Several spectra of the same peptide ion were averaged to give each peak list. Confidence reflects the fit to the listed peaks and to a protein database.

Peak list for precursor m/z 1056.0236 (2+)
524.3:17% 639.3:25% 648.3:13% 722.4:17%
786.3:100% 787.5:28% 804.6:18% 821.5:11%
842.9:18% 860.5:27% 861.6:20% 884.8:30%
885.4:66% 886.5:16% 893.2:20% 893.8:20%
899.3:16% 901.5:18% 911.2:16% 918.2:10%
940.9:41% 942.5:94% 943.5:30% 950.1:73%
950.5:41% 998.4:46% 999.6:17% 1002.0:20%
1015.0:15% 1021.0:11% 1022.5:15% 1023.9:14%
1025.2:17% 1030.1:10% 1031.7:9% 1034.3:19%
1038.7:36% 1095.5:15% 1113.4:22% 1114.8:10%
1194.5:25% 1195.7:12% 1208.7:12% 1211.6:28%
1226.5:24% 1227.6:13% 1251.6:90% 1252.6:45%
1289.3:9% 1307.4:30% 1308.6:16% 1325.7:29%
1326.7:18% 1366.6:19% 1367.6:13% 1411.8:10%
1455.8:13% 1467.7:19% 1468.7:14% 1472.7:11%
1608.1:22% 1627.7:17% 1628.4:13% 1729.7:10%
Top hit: LVIGTC(cam)TDGPVLVFDM(ox)ETK
Match probability: 0.99
Modifications: carbamidomethylation on C6 and oxidation on M16
Chemical formula: C92H151N21O31S2
Explained intensity: 51%
Labelled peaks: {"524.3": "y4", "639.3": "y5", "786.3": "y6", "860.5": "b8", "885.4": "y7", "886.5": "y7 isotope", "899.3": "b9-H2O", "950.1": "y17++", "998.4": "y8", "999.6": "y8 isotope", "1095.5": "b11-H2O", "1113.4": "b11", "1194.5": "y10", "1195.7": "y10 isotope", "1208.7": "b12-H2O", "1226.5": "b12", "1227.6": "b12 isotope", "1251.6": "y11", "1252.6": "y11 isotope", "1325.7": "b13", "1326.7": "b13 isotope", "1366.6": "y12", "1367.6": "y12 isotope", "1467.7": "y13", "1468.7": "y13 isotope", "1472.7": "b14", "1627.7": "y14"}

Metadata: Material from Schizosaccharomyces pombe was analysed. Fragmented using CID. Low-resolution MS/MS; allow 0.5 m/z on fragment masses.